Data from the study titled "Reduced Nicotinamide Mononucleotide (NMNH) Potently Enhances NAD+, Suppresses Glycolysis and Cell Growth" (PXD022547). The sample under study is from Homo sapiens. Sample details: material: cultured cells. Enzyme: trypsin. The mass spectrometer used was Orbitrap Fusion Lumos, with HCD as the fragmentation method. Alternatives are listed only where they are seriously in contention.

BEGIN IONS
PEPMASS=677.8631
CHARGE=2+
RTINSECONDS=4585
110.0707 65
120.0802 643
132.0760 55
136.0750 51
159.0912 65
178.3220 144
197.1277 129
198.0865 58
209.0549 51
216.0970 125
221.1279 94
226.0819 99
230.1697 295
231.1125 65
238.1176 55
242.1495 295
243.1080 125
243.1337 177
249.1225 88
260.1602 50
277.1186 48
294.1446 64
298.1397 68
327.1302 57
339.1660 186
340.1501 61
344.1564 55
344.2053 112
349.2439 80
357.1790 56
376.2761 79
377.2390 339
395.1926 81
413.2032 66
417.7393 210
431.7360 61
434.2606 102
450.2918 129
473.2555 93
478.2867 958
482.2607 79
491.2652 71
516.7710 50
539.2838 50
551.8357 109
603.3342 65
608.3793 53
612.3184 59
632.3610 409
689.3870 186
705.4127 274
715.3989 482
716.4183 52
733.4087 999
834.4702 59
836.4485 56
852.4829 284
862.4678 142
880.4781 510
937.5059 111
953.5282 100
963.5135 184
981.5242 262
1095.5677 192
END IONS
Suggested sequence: [TMT6plex]-FTPGTFTNQI (prob. 99%)
Modified residues: a TMT 6/10/11-plex tag on the N-terminus | Error: -1.1 ppm | Explained intensity: 71% | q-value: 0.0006 | Cleavage: one end was not made by the enzyme | Residues the ladder does not order: P3-G4, Q9-I10
Peak assignments: 733.4087 (b5); 478.2867 (b2); 120.0802 (Imm-F); 880.4781 (b6); 715.3989 (b5-H2O); 632.3610 (b4); 377.2390 (b1); 230.1697 (whole tag); 242.1495 (y2-H2O); 852.4829 (a6); 705.4127 (a5); 981.5242 (b7); 1095.5677 (b8); 963.5135 (b7-H2O); 243.1337 (y2-NH3); 862.4678 (b6-H2O); 450.2918 (a2); 243.1080 (internal NQ); 216.0970 (internal TN); 953.5282 (a7); 221.1279 (internal TF-CO); 249.1225 (internal TF); 349.2439 (a1); 231.1125 (internal TF-H2O); 198.0865 (internal TN-H2O); 357.1790 (y3-NH3); 344.1564 (internal TNQ); 260.1602 (y2)